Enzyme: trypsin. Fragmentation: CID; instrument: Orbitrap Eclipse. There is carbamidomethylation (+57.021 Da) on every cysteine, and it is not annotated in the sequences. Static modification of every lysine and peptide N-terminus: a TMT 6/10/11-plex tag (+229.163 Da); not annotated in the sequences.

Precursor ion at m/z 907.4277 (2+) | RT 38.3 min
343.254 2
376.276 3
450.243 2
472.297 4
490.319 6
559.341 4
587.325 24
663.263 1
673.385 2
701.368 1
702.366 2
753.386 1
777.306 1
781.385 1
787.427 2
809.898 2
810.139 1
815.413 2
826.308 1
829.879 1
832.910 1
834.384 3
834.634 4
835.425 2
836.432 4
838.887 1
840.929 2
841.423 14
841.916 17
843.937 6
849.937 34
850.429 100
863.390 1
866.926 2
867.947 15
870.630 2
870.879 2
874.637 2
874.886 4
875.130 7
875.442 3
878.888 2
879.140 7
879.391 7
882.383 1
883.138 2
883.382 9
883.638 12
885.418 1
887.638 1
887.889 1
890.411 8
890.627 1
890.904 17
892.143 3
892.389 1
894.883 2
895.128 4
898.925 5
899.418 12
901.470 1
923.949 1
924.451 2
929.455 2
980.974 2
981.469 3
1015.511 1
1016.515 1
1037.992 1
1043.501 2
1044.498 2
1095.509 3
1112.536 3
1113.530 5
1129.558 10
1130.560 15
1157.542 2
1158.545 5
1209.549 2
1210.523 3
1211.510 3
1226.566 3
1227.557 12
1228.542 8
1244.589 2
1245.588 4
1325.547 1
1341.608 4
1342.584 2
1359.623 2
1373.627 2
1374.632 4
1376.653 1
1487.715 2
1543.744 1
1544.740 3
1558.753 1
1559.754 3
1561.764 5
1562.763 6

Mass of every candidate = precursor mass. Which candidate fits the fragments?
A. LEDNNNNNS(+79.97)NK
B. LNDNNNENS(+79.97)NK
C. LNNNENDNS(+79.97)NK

Answer: A (LEDNNNNNS(+79.97)NK). Matched b and y ions stand at 10 for A, 5 for B and 5 for C.

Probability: 99%
Fragment assignments: 343.25 = b1+ | 376.28 = y1+ | 472.30 = b2+ | 490.32 = y2+ | 559.34 = y3-H3PO4+ | 587.33 = b3+ | 663.26 = y9-NH3++ | 673.39 = y4-H3PO4+ | 701.37 = b4+ | 787.43 = y5-H3PO4+ | 815.41 = b5+ | 898.93 = prec-NH3++ | 901.47 = y6-H3PO4+ | 929.46 = b6+ | 1015.51 = y7-H3PO4+ | 1016.52 = y7-H3PO4+ 13C | 1043.50 = b7+ | 1044.50 = b7+ 13C | 1129.56 = y8-H3PO4+ | 1157.54 = b8+ | 1210.52 = y8-NH3+ | 1226.57 = b9-H3PO4+ | 1244.59 = y9-H3PO4+ | 1325.55 = y9-NH3+ | 1373.63 = y10-H3PO4+